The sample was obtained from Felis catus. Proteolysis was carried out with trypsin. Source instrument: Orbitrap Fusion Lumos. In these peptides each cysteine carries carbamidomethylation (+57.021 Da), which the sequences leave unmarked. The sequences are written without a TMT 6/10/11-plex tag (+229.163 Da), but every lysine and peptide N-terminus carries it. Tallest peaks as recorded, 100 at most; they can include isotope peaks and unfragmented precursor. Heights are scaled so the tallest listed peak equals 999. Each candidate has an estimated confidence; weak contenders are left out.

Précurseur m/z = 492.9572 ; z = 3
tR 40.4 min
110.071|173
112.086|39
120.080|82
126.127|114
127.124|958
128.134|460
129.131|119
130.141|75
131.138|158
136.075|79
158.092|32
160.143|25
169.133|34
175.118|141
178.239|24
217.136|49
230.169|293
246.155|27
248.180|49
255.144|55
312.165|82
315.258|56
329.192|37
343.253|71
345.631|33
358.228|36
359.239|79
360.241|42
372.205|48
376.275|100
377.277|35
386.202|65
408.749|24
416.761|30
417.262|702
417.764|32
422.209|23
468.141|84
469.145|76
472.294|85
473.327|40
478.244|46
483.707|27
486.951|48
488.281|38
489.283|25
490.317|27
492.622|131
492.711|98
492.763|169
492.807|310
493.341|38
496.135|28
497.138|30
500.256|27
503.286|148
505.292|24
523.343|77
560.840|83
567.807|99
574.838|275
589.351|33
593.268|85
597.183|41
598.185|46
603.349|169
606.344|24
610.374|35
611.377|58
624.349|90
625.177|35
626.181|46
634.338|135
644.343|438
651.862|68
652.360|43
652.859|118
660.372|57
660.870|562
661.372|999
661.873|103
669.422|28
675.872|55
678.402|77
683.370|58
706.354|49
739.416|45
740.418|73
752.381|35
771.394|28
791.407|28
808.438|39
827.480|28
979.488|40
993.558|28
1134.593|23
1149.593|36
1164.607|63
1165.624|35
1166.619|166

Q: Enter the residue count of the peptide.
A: 9 residues in total.

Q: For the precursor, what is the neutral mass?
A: Taking the proton mass 1.00728 off the m/z and then multiplying by 3 gives 1475.850 Da.

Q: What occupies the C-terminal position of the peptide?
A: R, arginine.

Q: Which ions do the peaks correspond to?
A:
mz,ion
175.118,y1 +R
329.192,y3 +GP
417.262,y5²⁺ +FK
503.286,y7²⁺ +GD
567.807,y8²⁺ +E
343.253,b1 +I
472.294,b2 +E
644.343,b4 +GD
791.407,b5 +F
574.838,b6²⁺ +K
603.349,b7²⁺ +G
158.092,y1-NH3
255.144,y2-NH3
312.165,y3-NH3
669.422,y4-NH3
408.749,y5-NH3²⁺
315.258,a1
486.951,precursor-H2O³⁺
112.086,imm(R-NH3)
120.080,imm(F)
230.169,intact tag
126.127,reporter ion
127.124,reporter ion
128.134,reporter ion
129.131,reporter ion
130.141,reporter ion
131.138,reporter ion
417.764,y5²⁺+i

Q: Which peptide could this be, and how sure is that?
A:
1. IEGDFKGPR	99%

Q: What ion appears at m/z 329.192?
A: The peak at m/z 329.192 is assigned to y3, which represents the last 3 residues (GPR), charge 1+.